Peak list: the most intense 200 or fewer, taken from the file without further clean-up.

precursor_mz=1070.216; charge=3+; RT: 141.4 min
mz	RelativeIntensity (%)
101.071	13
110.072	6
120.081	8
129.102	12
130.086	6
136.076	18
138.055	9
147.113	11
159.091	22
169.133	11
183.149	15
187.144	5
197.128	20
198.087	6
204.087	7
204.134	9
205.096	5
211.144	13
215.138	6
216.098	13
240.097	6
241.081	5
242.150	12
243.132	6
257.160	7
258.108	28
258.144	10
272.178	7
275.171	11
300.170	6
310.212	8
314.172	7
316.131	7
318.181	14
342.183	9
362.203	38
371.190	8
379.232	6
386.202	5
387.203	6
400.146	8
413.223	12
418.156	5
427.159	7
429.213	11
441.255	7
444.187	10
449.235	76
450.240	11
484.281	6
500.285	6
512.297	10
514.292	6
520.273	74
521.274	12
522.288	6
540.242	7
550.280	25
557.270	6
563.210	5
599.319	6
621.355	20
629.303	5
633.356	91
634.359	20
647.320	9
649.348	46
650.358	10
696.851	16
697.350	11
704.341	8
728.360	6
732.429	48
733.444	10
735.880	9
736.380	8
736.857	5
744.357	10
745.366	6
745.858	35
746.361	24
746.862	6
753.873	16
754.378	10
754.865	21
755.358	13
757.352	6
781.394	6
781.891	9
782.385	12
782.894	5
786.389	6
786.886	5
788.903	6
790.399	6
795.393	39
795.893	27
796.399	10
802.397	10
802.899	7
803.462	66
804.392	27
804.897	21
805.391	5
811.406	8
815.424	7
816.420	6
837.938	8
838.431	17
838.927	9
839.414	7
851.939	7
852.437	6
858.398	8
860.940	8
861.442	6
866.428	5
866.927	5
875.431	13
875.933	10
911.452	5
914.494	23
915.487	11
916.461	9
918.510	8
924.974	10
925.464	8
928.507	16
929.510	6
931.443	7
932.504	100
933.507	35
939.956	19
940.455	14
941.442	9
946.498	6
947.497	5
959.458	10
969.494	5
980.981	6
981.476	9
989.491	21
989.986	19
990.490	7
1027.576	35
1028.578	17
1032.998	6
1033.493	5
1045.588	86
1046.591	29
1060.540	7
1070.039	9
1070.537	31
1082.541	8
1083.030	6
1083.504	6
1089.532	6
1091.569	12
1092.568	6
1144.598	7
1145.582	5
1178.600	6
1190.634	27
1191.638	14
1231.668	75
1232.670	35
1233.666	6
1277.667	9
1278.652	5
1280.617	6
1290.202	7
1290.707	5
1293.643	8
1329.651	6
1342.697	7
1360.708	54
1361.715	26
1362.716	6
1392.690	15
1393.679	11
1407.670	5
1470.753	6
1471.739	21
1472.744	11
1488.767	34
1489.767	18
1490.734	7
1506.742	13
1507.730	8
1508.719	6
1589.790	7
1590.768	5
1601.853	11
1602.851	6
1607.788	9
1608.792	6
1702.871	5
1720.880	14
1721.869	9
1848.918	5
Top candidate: VPIMAHPPAIYSDNTLQEWLEAVLASSQK
ID confidence: 0.99
Not ruled out: n/a
Molecular formula: C145H226N36O44S | Bonds covered: 24 of 28 | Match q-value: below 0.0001 | Source protein: Protein FAM151A (Fam151a, Q8QZW3) | Organism: Mus musculus | Order taken from the database: V1-P2, A5-H6, P7-A9
Peak annotations: 147.113 y1; 275.171 y2; 362.203 y3; 449.235 y4; 520.273 y5; 633.356 y6; 732.429 y7; 803.462 y8; 932.504 y9; 1045.588 y10; 1231.668 y11; 1360.708 y12; 1488.767 y13; 1601.853 y14; 197.128 b2; 310.212 b3; 441.255 b4; 649.348 b6; 914.494 b9; 1027.576 b10; 514.292 b10^2; 1190.634 b11; 1277.667 b12; 1392.690 b13; 696.851 b13^2; 1506.742 b14; 753.873 b14^2; 1607.788 b15; 804.392 b15^2; 1720.880 b16; 860.940 b16^2; 1848.918 b17; 924.974 b17^2; 989.491 b18^2; 129.102 y1-H2O; 130.086 y1-NH3; 257.160 y2-H2O; 258.144 y2-NH3; 1342.697 y12-H2O; 1470.753 y13-H2O; 1471.739 y13-NH3; 735.880 y13-H2O^2; 413.223 b8-H2O^2; 1589.790 b15-H2O; 1590.768 b15-NH3; 795.393 b15-H2O^2; 916.461 b17-NH3^2; 980.981 b18-NH3^2; 169.133 a2; 621.355 a6; 183.149 int(PI-CO); 187.144 int(TL-CO); 198.087 int(NT-H2O); 211.144 int(PI); 215.138 int(TL); 216.098 int(NT); 240.097 int(QE-H2O); 242.150 int(LQ); 243.132 int(LE); 258.108 int(QE); 300.170 int(WL); 314.172 int(LEA); 316.131 int(EW); 342.183 int(PIM); 371.190 int(LQE); 379.232 int(PPAI); 418.156 int(SDNT); 429.213 int(EWL); 444.187 int(QEW); 550.280 int(PIMAH); 557.270 int(LQEW); 101.071 Q immonium; 110.072 H immonium; 136.076 Y immonium; 159.091 W immonium; 450.240 y4 isotope; 521.274 y5 isotope; 634.359 y6 isotope; 650.358 b6 isotope; 697.350 b13^2 isotope; 736.380 y13-H2O^2 isotope; 754.378 b14^2 isotope; 795.893 b15-H2O^2 isotope; 796.399 b15-H2O^2 2nd isotope; 804.897 b15^2 isotope; 861.442 b16^2 isotope; 933.507 y9 isotope; 981.476 b18-NH3^2 isotope; 989.986 b18^2 isotope; 990.490 b18^2 2nd isotope; 1028.578 b10 isotope; 1046.591 y10 isotope; 1191.638 b11 isotope; 1232.670 y11 isotope; 1233.666 y11 2nd isotope; 1361.715 y12 isotope; 1362.716 y12 2nd isotope; 1472.744 y13-NH3 isotope; 1489.767 y13 isotope; 1602.851 y14 isotope; 1608.792 b15 isotope; 1721.869 b16 isotope

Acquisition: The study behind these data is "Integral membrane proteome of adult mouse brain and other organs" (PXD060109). This sample is of Mus musculus origin. Sample details: genotype: wild type; material: kidney; extract: integral membrane fraction (carbonate-extracted); time: adult. The enzyme used for digestion was trypsin.